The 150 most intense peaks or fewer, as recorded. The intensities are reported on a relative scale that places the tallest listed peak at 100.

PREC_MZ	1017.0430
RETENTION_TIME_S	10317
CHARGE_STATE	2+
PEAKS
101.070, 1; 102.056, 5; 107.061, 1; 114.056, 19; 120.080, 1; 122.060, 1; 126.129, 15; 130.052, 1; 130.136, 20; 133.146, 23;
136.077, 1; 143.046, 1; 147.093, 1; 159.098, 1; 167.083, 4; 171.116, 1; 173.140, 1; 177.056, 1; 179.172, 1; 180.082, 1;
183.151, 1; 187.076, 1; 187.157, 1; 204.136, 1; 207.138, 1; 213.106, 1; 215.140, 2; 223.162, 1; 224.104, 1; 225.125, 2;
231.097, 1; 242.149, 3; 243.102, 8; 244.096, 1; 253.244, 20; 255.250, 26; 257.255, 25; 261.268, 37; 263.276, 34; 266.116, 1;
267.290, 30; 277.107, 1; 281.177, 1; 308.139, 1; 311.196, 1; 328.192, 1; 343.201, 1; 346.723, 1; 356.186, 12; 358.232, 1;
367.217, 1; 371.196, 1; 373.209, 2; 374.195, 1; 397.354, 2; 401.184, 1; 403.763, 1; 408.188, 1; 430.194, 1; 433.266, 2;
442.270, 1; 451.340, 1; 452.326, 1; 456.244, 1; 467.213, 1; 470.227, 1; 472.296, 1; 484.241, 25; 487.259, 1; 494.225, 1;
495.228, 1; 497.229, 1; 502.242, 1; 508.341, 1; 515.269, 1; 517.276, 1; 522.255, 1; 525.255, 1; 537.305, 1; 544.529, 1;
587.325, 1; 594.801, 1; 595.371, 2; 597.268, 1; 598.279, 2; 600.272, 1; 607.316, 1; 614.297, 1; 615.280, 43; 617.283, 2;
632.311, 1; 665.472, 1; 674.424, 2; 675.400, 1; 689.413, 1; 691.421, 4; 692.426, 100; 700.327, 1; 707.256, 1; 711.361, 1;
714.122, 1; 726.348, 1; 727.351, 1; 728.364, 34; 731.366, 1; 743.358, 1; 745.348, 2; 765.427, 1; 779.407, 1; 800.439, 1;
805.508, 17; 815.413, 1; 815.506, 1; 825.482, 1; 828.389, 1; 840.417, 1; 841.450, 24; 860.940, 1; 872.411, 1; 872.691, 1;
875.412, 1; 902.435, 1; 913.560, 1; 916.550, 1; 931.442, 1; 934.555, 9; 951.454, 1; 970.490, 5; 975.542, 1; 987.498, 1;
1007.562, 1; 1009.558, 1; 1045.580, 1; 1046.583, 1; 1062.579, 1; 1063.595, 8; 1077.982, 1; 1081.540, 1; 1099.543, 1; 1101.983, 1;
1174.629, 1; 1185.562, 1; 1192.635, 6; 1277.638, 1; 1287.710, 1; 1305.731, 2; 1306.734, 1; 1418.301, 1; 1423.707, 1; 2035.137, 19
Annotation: [(101.070, "imm(Q)"), (102.056, "imm(E)"), (114.056, "b1+"), (126.129, "reporter ion"), (130.136, "reporter ion"), (133.146, "reporter ion"), (242.149, "int. LQ"), (243.102, "b2+"), (328.192, "a3+"), (356.186, "b3+"), (456.244, "a4+"), (467.213, "b4-NH3+"), (484.241, "b4+"), (487.259, "int. MLLE"), (508.341, "y2+"), (595.371, "y3+"), (597.268, "b5-H2O+"), (615.280, "b5+"), (674.424, "y4-H2O+"), (675.400, "y4-NH3+"), (692.426, "y4+"), (728.364, "b6+"), (805.508, "y5+"), (841.450, "b7+"), (916.550, "y6-H2O+"), (934.555, "y6+"), (970.490, "b8+"), (1045.580, "y7-H2O+"), (1046.583, "y7-H2O+ isotope"), (1063.595, "y7+"), (1099.543, "b9+"), (1174.629, "y8-H2O+"), (1192.635, "y8+"), (1287.710, "y9-H2O+"), (1305.731, "y9+"), (1306.734, "y9+ isotope")]
Peptide candidates:
1. [+42.0106]-AELQMLLEEEIPSGK[+304.2071]: almost certain, 99%
Modifications: acetylation on the N-terminus and a TMTpro tag on K15 | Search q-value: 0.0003

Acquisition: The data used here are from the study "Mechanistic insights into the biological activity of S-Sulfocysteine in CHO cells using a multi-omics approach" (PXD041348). Sample: Cricetulus griseus. Experimental condition: run type: fraction series; strain: CHO-K1 GS; material: cells; extract: tryptic peptides, high pH reversed-phase fraction; fraction: fraction 2. Protein digestion was performed with trypsin. Measured on timsTOF Pro.